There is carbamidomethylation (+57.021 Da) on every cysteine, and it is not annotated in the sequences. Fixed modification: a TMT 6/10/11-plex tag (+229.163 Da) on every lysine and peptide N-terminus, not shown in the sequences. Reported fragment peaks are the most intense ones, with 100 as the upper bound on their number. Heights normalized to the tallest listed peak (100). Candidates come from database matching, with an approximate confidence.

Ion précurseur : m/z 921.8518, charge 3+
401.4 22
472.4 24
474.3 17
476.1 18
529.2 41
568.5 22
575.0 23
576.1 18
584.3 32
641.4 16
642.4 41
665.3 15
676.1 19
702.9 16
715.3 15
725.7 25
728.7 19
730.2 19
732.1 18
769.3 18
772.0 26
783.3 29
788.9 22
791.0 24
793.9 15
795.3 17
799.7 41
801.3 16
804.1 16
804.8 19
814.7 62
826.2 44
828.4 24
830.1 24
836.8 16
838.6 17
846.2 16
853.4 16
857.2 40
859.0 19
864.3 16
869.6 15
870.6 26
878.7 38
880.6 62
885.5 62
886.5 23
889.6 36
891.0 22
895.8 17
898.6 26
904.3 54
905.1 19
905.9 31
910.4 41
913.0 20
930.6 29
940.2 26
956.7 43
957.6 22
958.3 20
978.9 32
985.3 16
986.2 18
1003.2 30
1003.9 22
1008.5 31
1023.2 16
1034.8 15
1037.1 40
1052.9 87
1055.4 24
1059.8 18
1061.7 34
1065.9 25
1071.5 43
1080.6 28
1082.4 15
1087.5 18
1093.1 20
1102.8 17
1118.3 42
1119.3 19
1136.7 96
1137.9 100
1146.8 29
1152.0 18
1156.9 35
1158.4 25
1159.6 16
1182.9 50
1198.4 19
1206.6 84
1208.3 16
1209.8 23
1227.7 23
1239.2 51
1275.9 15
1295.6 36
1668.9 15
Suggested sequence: GALLGPAAQQPLM(+15.99)ADGAAGSVLGALIR
Confidence in the match: near certain
Mods: oxidation on M13 | Elemental formula: C118[13C]4H208N33[15N]O36S | Precursor error: +0.7 ppm | Matched intensity: 31% | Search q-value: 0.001 | From protein: Phosphatidylinositol glycan anchor biosynthesis class U protein (PAPYR_446, A0ABQ8UVR3) | Position in protein: 1533-1559 | Protein's organism: Paratrimastix pyriformis | Measured neutral mass: 2762.534 Da | Residues whose order the peaks leave open: G1-L4, P6-A8, P11-A17, S20-V21
Annotated peaks:
- 1136.7: b10
- 885.5: y9
- 880.6: b8
- 814.7: y17^2
- 904.3: b17^2
- 956.7: y10
- 1118.3: b22^2
- 642.4: y6
- 529.2: y5
- 878.7: y18^2
- 1295.6: b26^2
- 1061.7: b21^2
- 584.3: b4
- 1008.5: b9
- 1003.2: b20-18^2
- 1146.8: b23^2
- 940.2: b18^2
- 472.4: y4
- 828.4: y8
- 886.5: y9 isotope
- 401.4: y3
- 957.6: y10 isotope
- 641.4: b5

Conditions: The sample material stems from Paratrimastix pyriformis. Sample conditions: material: cells; tmt channels: differential centrifugation subcellular fractions (LOPIT). Cleavage enzyme: trypsin. The spectra come from Orbitrap Fusion, and fragmentation was by CID. Expect fragment mass errors of up to 0.5 m/z.